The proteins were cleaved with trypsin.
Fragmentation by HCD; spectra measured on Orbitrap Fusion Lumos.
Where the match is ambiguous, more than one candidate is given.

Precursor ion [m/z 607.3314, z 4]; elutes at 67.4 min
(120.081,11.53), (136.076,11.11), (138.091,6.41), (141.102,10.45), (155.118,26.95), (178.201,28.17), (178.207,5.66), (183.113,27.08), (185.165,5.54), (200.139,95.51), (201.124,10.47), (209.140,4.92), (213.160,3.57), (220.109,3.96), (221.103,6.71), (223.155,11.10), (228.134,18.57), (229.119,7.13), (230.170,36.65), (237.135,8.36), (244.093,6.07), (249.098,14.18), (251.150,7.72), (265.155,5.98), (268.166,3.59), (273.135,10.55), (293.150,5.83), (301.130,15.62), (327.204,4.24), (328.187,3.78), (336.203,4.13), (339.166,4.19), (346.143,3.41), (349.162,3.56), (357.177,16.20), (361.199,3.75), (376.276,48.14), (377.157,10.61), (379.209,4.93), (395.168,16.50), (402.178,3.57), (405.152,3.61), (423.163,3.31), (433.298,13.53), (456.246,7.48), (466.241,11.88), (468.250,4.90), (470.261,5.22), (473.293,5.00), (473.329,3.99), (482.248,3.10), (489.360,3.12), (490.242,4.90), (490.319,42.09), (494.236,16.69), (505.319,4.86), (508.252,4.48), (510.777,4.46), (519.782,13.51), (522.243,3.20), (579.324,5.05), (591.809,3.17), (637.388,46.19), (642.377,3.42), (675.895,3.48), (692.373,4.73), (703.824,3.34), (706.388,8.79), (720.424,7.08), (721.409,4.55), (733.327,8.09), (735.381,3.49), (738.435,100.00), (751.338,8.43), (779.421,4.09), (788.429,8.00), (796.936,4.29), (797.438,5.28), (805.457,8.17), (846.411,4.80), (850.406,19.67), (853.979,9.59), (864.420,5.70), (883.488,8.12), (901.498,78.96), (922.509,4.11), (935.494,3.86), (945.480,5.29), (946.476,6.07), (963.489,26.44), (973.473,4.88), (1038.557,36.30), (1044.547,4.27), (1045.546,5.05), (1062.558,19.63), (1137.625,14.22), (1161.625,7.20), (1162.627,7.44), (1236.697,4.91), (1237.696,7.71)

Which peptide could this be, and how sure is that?
NLVEQHIQDIVVHYTFNK(tmt)
Estimated confidence: almost certain, 99%

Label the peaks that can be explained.
* 120.081 = imm. F
* 136.076 = imm. Y
* 185.165 = internal LV-CO
* 200.139 = a2
* 201.124 = internal VE-CO
* 209.140 = internal VH-CO
* 213.160 = internal LV
* 223.155 = internal HI-CO
* 228.134 = b2
* 229.119 = internal VE
* 230.170 = whole tag
* 237.135 = internal VH
* 244.093 = internal QD
* 251.150 = internal HI
* 273.135 = internal HY-CO
* 301.130 = internal HY
* 327.204 = b3
* 328.187 = internal DIV
* 336.203 = internal VVH
* 339.166 = internal VEQ-H2O
* 357.177 = internal VEQ
* 376.276 = y1
* 377.157 = internal EQH-H2O
* 379.209 = internal QHI
* 395.168 = internal EQH
* 402.178 = internal HYT
* 456.246 = b4
* 470.261 = internal LVEQ
* 473.293 = y2-NH3
* 490.319 = y2
* 494.236 = internal VEQH
* 508.252 = internal EQHI
* 510.777 = y6-H2O 2+
* 519.782 = y6 2+
* 637.388 = y3
* 720.424 = y4-H2O
* 721.409 = y4-NH3
* 738.435 = y4
* 788.429 = y11-NH3 2+
* 796.936 = y11 2+
* 797.438 = y11 2+ M+1
* 883.488 = y5-H2O
* 901.498 = y5
* 945.480 = b8-NH3
* 946.476 = b8-NH3 M+1
* 1038.557 = y6
* 1137.625 = y7
* 1236.697 = y8

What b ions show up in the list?
b2, b3 and b4.

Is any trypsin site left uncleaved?
Zero missed sites.

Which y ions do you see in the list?
y1, y2, y3, y4, y5, y6, y7, y8 and y11.